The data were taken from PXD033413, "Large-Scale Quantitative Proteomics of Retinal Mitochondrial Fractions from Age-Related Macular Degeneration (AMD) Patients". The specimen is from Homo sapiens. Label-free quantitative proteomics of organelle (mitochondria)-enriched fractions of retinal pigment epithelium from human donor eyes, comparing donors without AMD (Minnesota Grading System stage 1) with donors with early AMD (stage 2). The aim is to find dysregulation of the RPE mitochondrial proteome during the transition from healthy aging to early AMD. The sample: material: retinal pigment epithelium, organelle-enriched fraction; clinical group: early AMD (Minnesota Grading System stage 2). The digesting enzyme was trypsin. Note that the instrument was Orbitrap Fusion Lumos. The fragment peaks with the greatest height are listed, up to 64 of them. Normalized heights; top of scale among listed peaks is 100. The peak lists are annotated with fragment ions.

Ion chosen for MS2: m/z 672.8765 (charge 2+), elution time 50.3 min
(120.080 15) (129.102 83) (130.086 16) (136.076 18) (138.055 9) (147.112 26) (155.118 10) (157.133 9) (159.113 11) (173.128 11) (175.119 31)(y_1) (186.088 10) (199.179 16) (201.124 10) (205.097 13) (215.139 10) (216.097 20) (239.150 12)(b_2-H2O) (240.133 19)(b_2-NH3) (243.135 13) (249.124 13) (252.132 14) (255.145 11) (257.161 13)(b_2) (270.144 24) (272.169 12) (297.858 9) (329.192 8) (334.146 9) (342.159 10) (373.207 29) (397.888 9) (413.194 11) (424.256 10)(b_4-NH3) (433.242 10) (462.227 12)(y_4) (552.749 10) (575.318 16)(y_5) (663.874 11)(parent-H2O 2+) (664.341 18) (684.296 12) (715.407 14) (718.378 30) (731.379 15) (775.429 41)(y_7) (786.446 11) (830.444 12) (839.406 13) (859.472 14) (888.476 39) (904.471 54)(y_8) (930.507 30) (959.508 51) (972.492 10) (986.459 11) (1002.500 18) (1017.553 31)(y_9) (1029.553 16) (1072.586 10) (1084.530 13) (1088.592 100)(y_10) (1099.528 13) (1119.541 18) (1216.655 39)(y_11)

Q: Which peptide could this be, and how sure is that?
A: KQALESILASER 99%

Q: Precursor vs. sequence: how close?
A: The m/z calculates to 672.8777, so the error is -1.8 ppm.

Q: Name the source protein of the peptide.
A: Rab3 GTPase-activating protein non-catalytic subunit (RAB3GAP2, Q9H2M9), residues 592 to 603.

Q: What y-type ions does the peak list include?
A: y1, y4, y5, y7, y8, y9, y10 and y11.

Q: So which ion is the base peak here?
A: m/z 1088.592 is identified as y_10, representing the last 10 residues (ALESILASER), charge 1+.